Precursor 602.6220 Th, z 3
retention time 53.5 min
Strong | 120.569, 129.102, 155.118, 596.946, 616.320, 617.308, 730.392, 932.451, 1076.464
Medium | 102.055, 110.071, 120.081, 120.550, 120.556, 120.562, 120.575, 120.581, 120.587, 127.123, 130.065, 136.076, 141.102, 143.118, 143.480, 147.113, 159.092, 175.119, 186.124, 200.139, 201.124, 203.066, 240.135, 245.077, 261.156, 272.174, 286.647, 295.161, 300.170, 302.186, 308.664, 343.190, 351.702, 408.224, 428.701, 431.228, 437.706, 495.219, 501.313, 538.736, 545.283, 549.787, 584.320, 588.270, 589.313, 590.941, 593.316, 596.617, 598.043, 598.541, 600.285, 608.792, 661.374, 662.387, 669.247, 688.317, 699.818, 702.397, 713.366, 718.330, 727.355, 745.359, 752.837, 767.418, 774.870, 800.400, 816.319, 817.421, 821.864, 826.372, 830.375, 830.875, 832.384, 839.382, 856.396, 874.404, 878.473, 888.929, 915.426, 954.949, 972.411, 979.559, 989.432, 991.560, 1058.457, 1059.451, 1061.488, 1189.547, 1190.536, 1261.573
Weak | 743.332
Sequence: [+26.0157]-KFEWLSDEEAHFNK [probable]
Modifications: an acetaldehyde adduct on the N-terminus; Monoisotopic mass: 1804.8420 Da; Precursor mass error: +1.2 ppm; Matched intensity: 66%; Cleavages seen: 13 of 13; Order not shown by the fragments: none
Ion assignments:
147.113  y1
261.156  y2
408.224  y3
545.283  y4
616.320  y5
308.664  y5²⁺
745.359  y6
874.404  y7
437.706  y7²⁺
989.432  y8
495.219  y8²⁺
1076.464  y9
538.736  y9²⁺
1189.547  y10
688.317  y11²⁺
752.837  y12²⁺
826.372  y13²⁺
155.118  b1
302.186  b2
431.228  b3
617.308  b4
730.392  b5
817.421  b6
932.451  b7
1061.488  b8
1190.536  b9
1261.573  b10
699.818  b11²⁺
830.375  b13²⁺
129.102  y1-H2O
727.355  y6-H2O
856.396  y7-H2O
428.701  y7-H2O²⁺
972.411  y8-NH3
1058.457  y9-H2O
600.285  b4-NH3
713.366  b5-NH3
800.400  b6-NH3
915.426  b7-NH3
821.864  b13-NH3²⁺
127.123  a1
589.313  a4
702.397  a5
596.617  parent-H2O³⁺
596.946  parent-NH3³⁺
201.124  internal LS
203.066  internal SD
245.077  internal DE
272.174  internal WL-CO
300.170  internal WL
102.055  imm(E)
110.071  imm(H)
120.081  imm(F)
159.092  imm(W)
830.875  b13²⁺ iso1
1059.451  y9-H2O iso1

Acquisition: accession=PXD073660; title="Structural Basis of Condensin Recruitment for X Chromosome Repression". The sample material stems from Caenorhabditis elegans. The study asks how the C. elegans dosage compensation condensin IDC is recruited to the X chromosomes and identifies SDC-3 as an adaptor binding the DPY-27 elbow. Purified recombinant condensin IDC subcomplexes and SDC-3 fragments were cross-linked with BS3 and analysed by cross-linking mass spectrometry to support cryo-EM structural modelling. Sample conditions: treatment: BS3 cross-linking; dose: 0.5 mM BS3; extract: in-gel trypsin digest of cross-linked bands. Protein digestion was performed with trypsin. These spectra were measured on Orbitrap Ascend.